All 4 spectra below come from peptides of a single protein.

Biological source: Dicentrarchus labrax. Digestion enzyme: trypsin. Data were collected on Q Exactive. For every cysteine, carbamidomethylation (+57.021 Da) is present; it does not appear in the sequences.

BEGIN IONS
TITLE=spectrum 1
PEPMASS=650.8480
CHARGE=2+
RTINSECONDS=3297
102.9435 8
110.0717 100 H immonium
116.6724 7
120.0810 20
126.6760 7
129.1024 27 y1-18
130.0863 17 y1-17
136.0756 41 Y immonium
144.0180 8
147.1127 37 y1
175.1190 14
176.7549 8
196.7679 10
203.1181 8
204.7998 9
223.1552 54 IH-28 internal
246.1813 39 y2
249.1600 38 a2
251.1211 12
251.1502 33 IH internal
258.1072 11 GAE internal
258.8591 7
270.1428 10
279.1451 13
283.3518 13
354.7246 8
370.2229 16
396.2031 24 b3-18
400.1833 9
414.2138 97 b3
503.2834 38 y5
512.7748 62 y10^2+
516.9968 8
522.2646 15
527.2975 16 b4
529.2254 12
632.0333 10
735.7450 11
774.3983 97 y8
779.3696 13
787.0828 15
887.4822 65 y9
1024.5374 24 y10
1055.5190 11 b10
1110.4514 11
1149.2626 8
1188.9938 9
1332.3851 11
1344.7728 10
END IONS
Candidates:
1. YIHIGVDGAEVK [0.99]

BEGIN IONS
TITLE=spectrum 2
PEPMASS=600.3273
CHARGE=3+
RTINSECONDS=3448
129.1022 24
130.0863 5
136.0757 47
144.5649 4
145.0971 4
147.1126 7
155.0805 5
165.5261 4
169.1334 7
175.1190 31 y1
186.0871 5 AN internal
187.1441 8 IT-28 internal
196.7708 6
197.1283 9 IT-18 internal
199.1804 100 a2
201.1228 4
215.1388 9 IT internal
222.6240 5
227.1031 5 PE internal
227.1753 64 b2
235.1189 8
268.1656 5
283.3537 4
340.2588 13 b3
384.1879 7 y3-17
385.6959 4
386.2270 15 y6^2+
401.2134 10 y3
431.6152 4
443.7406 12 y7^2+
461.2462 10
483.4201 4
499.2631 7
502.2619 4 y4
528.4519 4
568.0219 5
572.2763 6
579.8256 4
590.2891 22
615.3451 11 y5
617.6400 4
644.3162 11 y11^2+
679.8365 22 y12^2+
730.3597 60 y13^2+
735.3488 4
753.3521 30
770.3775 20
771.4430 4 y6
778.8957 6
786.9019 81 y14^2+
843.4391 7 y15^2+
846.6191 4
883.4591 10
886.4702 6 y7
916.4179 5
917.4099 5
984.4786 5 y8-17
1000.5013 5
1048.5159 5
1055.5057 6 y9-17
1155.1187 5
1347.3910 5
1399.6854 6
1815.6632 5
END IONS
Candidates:
1. LIITANTADDRITPER [0.99]

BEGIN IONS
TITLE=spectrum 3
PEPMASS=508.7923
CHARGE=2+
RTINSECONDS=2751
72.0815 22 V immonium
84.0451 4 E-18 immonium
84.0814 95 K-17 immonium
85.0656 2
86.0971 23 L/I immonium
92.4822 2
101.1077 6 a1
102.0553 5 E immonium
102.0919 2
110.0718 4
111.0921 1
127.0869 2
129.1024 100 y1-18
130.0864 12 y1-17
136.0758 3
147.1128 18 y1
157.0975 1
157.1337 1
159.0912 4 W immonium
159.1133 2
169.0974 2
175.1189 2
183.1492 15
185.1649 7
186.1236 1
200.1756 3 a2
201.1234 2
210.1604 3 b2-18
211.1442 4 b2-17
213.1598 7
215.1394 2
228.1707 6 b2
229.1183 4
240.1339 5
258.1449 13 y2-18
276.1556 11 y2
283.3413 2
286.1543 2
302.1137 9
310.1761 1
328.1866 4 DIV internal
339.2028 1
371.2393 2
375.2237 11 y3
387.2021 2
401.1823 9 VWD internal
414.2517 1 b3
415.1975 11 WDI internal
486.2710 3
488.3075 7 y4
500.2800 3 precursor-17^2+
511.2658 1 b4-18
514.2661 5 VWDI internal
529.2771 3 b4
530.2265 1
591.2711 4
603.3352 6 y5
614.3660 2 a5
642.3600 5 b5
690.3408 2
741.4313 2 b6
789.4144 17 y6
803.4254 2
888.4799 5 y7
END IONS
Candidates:
1. KVWDIVEK [0.99]

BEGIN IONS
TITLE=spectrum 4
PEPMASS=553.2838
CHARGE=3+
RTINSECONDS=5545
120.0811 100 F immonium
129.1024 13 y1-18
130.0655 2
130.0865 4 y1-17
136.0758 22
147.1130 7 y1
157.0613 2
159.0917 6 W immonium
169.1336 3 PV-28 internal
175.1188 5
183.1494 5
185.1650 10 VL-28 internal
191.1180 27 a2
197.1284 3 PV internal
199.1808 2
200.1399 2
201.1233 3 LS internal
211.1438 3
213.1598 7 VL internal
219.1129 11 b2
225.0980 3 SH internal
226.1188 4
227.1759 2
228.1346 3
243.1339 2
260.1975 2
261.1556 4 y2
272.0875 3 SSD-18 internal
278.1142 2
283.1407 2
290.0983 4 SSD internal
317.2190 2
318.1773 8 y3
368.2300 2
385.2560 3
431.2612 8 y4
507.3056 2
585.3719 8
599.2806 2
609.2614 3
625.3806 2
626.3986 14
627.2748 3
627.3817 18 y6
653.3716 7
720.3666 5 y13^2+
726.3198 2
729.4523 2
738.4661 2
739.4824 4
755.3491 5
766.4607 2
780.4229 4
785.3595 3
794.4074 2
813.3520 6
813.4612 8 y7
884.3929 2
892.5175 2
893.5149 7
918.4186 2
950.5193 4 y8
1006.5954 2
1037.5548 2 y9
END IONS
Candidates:
1. FASSDLSHWPVLGNK [0.99]
Another precursor seems to contribute: LRPASQLYNIIEIK (3+, m/z 553.33): y2 260.1975, b6 653.3716, y6 729.4523, b7 766.4607, y7 892.5175

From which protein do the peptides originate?
Complement C3 (LOC127354389, A0A8C4HN87).